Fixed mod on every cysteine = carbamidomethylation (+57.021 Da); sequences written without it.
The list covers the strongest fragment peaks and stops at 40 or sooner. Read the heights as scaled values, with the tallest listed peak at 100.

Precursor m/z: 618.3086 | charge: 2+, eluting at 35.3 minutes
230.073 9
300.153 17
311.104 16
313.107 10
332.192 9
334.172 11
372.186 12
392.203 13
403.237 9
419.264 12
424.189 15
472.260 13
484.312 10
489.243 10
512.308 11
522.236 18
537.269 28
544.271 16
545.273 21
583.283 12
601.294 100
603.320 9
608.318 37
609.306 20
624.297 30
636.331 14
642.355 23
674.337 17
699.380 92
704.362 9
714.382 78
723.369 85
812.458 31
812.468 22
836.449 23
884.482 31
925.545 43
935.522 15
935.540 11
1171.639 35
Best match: GMYGLLGPN(+0.98)GAGK [strong]
Modifications: deamidation on N9
Molecular formula: C54H86N14O17S
Calculated monoisotopic mass: 1234.6016 Da
Precursor mass error: +0.8 ppm
Intensity explained: 29%
Bond coverage: 5 of 12
From protein: ABC transporter ATP-binding protein (CCNA_03681, A0A0H3CDR3)
Protein positions: 28-40
Protein's organism: Caulobacter vibrioides
Observed mass: 1234.603 Da
Residues the ladder does not order: G1-Y3, G4-L5, P8-N9, G10-K13
Ion assignments: 332.192 = y4 | 522.236 = b5 | 544.271 = y6 | 601.294 = y7 | 609.306 = p-H2O²⁺ | 674.337 = b7-H2O | 714.382 = y8 | 884.482 = y10

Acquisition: Sample source (organism): Caulobacter vibrioides NA1000. Sample conditions: strain: NA1000; medium: PYE. Cleaved with trypsin. Spectrometer: timsTOF Pro.